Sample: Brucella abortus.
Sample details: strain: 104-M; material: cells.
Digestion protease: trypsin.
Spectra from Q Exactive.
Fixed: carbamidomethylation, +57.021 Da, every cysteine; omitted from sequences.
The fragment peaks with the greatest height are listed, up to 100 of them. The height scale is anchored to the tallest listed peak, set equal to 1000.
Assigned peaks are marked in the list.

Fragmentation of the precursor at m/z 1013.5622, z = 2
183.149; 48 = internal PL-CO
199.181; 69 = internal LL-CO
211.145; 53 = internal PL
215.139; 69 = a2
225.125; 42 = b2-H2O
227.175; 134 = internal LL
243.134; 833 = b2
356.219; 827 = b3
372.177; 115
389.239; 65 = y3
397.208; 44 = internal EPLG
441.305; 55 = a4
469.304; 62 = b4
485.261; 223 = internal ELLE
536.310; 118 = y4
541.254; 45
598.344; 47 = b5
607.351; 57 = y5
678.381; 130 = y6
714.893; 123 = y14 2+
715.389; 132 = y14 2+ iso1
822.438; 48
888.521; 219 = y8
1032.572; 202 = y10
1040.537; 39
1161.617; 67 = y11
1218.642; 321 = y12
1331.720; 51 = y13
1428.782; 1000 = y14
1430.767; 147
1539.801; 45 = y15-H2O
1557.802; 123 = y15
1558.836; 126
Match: IELLEPLGEGSPIAAFLEK (confidence 99%)
Mass error: +3.2 ppm
Explained intensity: 91%
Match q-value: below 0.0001
Protein's organism: Brucella abortus
Observed mass: 2025.110 Da